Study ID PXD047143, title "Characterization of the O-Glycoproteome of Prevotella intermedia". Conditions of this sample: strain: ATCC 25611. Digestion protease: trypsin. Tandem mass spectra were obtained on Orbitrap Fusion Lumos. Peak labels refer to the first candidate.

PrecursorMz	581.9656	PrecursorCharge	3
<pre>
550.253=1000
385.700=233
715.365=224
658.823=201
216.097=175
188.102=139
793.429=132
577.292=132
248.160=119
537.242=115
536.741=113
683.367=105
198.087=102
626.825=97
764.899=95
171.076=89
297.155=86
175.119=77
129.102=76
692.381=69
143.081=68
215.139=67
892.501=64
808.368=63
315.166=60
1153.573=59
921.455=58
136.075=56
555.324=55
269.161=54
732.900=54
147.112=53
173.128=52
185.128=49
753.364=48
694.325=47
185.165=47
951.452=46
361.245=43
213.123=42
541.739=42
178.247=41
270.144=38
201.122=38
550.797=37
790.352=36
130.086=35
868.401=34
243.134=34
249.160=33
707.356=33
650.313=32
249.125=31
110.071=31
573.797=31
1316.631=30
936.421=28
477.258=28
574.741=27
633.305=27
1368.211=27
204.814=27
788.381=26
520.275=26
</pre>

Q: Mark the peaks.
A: y1 147.112 | y2 248.160 | y3 361.245 | y5 555.324 | y6 692.381 | y7 793.429 | y8 892.501 | y9++ 520.275 | y10 1153.573 | y10++ 577.292 | y11 1316.631 | y11++ 658.823 | y12++ 715.365 | y13++ 764.899 | b2 216.097 | b3 315.166 | b8 951.452 | y1-H2O 129.102 | y1-NH3 130.086 | y5-H2O++ 269.161 | y11-CH4SO++ 626.825 | y11-NH3++ 650.313 | y12-CH4SO++ 683.367 | y13-CH4SO++ 732.900 | b2-H2O 198.087 | b3-H2O 297.155 | a2 188.102 | internal TV-CO 173.128 | internal TV 201.122 | internal LT 215.139 | immonium H 110.071 | immonium Y 136.075

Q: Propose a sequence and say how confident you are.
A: NTVLYNM(ox)VTHGHLTK
Confidence: 99%

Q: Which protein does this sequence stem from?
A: Transglycosylase (CTM59_02325, A0A2M8TM29), residues 266 to 280 (other genes whose proteins hold it: 13).

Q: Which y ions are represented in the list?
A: y1, y2, y3, y5, y6, y7, y8, y9, y10, y11, y12 and y13.

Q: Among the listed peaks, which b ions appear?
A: b2, b3 and b8.

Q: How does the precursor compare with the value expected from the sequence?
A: Calculated m/z: 581.9664; error: -1.4 ppm.